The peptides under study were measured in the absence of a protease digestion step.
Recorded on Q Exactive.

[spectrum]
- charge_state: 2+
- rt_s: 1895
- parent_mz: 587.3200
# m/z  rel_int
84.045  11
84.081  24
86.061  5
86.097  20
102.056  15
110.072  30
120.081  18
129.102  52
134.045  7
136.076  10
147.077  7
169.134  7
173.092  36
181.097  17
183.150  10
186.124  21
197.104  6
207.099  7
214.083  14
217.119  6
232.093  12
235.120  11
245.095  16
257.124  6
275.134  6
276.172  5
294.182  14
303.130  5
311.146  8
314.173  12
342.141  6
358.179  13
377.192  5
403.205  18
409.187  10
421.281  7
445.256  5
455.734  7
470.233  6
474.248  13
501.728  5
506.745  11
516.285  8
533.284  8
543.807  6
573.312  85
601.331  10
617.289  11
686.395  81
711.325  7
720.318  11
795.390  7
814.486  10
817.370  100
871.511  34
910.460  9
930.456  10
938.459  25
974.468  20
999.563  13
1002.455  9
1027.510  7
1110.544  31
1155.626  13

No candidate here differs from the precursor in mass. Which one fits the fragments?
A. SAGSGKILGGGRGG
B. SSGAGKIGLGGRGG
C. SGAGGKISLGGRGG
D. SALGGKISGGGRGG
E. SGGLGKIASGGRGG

Pick B, SSGAGKIGLGGRGG. Totals of matched b and y ions: 8 for A, 11 for B, 3 for C, 2 for D and 2 for E.

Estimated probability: 99%
Matched peaks:
m/z 573.312: y7
m/z 686.395: y8
m/z 871.511: y10
m/z 84.081: Imm-K-NH3
m/z 86.097: Imm-L/I
m/z 403.205: y5
m/z 214.083: b3-H2O
m/z 999.563: y12
m/z 232.093: b3
m/z 814.486: y9
m/z 601.331: b7
m/z 516.285: y6
m/z 147.077: a2
m/z 275.134: a4
m/z 543.807: y13++
m/z 342.141: b5-H2O
m/z 470.233: b6-H2O
m/z 303.130: b4